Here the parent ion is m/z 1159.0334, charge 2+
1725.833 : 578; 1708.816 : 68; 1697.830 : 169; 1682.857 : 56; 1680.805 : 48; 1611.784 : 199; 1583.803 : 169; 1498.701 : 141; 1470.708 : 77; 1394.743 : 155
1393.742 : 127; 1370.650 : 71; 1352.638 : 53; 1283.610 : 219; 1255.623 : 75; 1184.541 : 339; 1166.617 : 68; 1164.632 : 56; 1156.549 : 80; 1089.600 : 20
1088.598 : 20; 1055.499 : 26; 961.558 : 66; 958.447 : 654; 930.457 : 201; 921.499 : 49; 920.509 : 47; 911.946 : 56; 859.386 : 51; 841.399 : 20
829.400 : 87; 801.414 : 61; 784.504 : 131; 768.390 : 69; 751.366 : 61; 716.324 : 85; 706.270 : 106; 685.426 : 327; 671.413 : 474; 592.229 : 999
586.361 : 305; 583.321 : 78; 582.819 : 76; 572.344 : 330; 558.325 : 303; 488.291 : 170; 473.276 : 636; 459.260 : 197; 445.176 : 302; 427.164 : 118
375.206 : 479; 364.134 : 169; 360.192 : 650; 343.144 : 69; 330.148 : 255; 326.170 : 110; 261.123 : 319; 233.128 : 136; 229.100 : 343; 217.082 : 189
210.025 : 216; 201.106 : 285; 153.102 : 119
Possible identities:
- VEDTDRLEPEVSQLNPMTDE	99%
Elemental formula: C95H153N25O40S | Cleavages seen: 12 of 19 | Protein match: Lectin (LOC106597314, A0A1S3QVR5) | Protein positions: 182-201 | Precursor neutral mass: 2316.052 Da
Peak annotations:
ion	m/z
int PEV	326.17
int PMT	330.15
int NPM	343.14
y3	364.13
int PMTD	445.18
y5	592.23
y6	706.27
b6	716.32
a7	801.41
b7	829.40
b16^2+	911.95
a8	930.46
b8	958.45
b9	1055.50
a10	1156.55
b10	1184.54
a11	1255.62
b11	1283.61
b12-18	1352.64
b12	1370.65
a13	1470.71
b13	1498.70
b14	1611.78
a15	1697.83
b15	1725.83

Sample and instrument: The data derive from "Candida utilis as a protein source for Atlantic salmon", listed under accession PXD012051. Material from Salmo salar was analysed. Experimental condition: material: blood plasma. Enzyme used for proteolysis: trypsin. Spectrometer: Q Exactive.